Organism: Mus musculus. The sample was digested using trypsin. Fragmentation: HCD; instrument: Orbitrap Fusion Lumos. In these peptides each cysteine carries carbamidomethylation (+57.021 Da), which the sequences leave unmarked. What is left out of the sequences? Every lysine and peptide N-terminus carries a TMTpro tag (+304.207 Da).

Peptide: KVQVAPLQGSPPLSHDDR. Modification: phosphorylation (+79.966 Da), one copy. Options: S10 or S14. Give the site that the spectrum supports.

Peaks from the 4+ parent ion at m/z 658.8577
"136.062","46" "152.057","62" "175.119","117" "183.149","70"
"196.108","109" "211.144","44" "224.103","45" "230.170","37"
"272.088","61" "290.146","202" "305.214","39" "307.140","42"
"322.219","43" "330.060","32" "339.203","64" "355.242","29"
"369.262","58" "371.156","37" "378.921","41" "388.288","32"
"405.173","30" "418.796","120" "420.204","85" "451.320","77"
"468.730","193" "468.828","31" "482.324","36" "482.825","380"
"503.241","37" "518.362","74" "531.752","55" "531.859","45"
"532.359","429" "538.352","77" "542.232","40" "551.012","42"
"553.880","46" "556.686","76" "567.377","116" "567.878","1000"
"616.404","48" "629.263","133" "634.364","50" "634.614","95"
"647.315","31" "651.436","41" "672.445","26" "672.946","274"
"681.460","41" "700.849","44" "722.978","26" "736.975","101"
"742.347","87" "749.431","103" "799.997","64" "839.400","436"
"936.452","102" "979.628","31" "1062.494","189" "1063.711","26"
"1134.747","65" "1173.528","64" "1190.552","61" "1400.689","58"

The site that agrees with y8^2 at 468.730, y5 at 629.263 and y7 at 839.400 is S10 and not S14. The site is S10, and the peptide is written KVQVAPLQGS[Phospho]PPLSHDDR.

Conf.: confident, 99%
Fragment ions: y1 (175.119); y2 (290.146); y3 (405.173); y4 (542.232); y5 (629.263); y6 (742.347); y7 (839.400); y7^2 (420.204); y8 (936.452); y8^2 (468.730); b1^2 (369.262); b2^2 (418.796); b3^2 (482.825); b4 (1063.711); b4^2 (532.359); b5 (1134.747); b5^2 (567.878); b6^2 (616.404); b7^2 (672.946); b8^2 (736.975); y9-H3PO4^2 (503.241); y10-H3PO4 (1062.494); y10-H3PO4^2 (531.752); y11-H3PO4 (1190.552); y13-H3PO4 (1400.689); y13-H3PO4^2 (700.849); b10-H3PO4^2 (799.997); precursor-H3PO4^4 (634.364); internal-PL-CO (183.149); internal-PL (211.144); internal-PLQ (339.203); internal-PPLSHD (647.315); whole tag (305.214); precursor-H3PO4^4 13C (634.614)